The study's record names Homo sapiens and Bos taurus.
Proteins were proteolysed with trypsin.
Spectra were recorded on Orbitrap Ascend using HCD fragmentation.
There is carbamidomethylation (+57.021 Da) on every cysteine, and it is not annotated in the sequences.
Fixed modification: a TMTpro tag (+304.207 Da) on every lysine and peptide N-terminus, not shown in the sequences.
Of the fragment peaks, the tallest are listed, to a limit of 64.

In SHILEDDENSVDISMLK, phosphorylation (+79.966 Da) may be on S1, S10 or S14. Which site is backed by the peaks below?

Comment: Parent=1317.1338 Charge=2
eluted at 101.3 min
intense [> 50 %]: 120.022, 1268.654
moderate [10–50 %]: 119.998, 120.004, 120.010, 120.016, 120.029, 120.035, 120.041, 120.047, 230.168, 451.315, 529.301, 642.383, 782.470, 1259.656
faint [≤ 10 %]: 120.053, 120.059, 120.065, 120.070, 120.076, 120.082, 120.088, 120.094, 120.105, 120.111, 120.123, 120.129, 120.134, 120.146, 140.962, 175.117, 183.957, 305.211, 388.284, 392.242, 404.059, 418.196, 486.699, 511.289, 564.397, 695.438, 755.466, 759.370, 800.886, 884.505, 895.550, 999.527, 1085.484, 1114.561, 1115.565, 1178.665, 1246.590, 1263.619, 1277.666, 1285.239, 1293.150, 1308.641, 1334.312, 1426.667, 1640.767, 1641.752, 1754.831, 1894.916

The signal assigned to y4 at 782.470 and y5 at 895.550 is compatible with S10 and not with S14. The signal assigned to b2 at 529.301, b3 at 642.383 and b5 at 884.505 is compatible with S10 and not with S1. The site is S10: SHILEDDENS(+79.97)VDISMLK.

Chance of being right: 98%
Annotation:
305.211	intact tag
392.242	b1
451.315	y1
511.289	b2-H2O
529.301	b2
564.397	y2
642.383	b3
695.438	y3
755.466	b4
782.470	y4
884.505	b5
895.550	y5
999.527	b6
1114.561	b7
1115.565	b7+i
1178.665	y8-H3PO4
1308.641	p-NH3^2
1426.667	b10-H3PO4
1640.767	b12-H3PO4